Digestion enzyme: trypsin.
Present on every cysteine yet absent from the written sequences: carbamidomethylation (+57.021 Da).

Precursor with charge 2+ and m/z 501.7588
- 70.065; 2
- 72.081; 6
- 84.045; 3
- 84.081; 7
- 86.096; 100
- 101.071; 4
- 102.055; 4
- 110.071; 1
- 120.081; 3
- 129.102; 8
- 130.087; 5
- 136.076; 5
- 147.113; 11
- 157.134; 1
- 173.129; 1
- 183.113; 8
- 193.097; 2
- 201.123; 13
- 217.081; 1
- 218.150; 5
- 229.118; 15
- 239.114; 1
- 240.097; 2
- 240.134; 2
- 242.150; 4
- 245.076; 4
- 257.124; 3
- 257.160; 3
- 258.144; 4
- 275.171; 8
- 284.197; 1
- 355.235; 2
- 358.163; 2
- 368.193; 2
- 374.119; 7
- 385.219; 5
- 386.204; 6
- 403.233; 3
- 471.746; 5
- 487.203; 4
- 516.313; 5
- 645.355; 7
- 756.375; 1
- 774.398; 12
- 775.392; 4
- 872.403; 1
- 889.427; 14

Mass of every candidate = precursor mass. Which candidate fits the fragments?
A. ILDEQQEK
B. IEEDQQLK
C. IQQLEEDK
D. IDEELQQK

D
Tally of matched b and y ions: 2 for A, 4 for B, 3 for C and 10 for D.

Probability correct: 99%
Identified fragments:
mz,ion
147.11,y1
275.17,y2
403.23,y3
516.31,y4
645.36,y5
774.40,y6
889.43,y7
229.12,b2
358.16,b3
487.20,b4
129.10,y1-H2O
130.09,y1-NH3
257.16,y2-H2O
258.14,y2-NH3
385.22,y3-H2O
386.20,y3-NH3
872.40,y7-NH3
201.12,a2
217.08,DE-CO internal
242.15,LQ internal
245.08,DE internal
257.12,QQ internal
374.12,DEE internal
84.05,Imm-E-H2O
84.08,Imm-K-NH3
86.10,Imm-L/I
101.07,Imm-Q
102.06,Imm-E